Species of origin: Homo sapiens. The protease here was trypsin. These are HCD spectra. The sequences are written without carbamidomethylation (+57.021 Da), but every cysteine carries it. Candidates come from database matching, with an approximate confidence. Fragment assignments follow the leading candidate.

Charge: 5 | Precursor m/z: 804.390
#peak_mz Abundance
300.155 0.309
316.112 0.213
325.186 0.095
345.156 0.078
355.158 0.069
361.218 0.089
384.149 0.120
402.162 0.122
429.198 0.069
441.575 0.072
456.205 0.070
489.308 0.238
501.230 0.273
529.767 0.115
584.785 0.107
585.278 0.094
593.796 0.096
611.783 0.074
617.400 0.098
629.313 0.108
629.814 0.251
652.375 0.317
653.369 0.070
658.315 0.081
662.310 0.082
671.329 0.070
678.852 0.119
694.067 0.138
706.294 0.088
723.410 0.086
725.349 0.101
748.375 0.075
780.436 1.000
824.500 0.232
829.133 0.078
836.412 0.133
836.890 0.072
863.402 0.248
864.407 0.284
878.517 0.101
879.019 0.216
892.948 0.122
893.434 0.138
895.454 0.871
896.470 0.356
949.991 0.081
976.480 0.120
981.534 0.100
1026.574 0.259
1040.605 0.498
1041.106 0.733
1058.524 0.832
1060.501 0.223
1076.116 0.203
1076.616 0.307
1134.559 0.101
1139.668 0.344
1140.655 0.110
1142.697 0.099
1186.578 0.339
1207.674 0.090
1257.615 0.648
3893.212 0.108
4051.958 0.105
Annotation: 361.22 is y3 | 489.31 is y4 | 652.38 is y5 | 723.41 is y6 | 780.44 is y7 | 895.45 is y8 | 1058.52 is y9 | 529.77 is y9(2+) | 1186.58 is y10 | 593.80 is y10(2+) | 1257.62 is y11 | 629.31 is y11(2+) | 678.85 is y12(2+) | 836.41 is y15(2+) | 892.95 is y16(2+) | 300.16 is b3 | 658.32 is b17(3+) | 1060.50 is b18(2+) | 584.79 is y10-18(2+) | 585.28 is y10-17(2+) | 316.11 is internal GEE | 429.20 is internal LGEE | 629.81 is y11(2+) M+1
Putative IDs: {"DAINQGMDEELERDEKVFLLGEEVAQYDGAYKVSR isolated at M+1": "highly likely, 85%"}
Modifications: none
Matched intensity: 49%
Bonds covered: 15 of 34
Protein's organism: Homo sapiens
Stretches of unproven order: D1-I3, N4-V17, G21-E23, V33-R35